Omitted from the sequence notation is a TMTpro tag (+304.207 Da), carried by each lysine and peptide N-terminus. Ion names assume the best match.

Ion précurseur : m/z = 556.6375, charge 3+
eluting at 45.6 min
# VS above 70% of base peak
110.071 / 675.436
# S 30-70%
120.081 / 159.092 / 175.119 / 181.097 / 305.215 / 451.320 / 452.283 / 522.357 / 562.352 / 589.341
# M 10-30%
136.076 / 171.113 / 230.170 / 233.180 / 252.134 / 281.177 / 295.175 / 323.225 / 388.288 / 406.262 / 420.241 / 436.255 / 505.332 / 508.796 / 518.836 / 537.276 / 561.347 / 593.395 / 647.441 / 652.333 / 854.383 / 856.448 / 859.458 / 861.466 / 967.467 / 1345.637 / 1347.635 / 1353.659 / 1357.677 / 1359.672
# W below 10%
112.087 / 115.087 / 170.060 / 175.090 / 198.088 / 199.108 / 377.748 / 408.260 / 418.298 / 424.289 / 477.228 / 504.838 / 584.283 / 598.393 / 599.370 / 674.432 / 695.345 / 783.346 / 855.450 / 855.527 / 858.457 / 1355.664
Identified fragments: {"112.09": "imm(R-NH3)", "120.08": "imm(F)", "305.22": "whole tag", "377.75": "y3 2+", "408.26": "a1", "436.26": "b1", "451.32": "y1", "508.80": "y5 2+", "598.39": "y2", "652.33": "b3"}
Candidates: {"MTDFDRFK": "strong"}
Theoretical neutral mass: 1666.8998 Da
Mass error: -5.5 ppm
Intensity explained: 18%
Order not shown by the fragments: T2-D3, F4-D5

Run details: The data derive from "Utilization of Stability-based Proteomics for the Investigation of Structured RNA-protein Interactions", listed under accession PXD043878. Species sampled: Homo sapiens. Recorded for this sample: strain: LNCaP; material: nuclear lysate. The enzyme used for digestion was trypsin. For these measurements the instrument was Orbitrap Exploris 480 and fragmentation was done by HCD.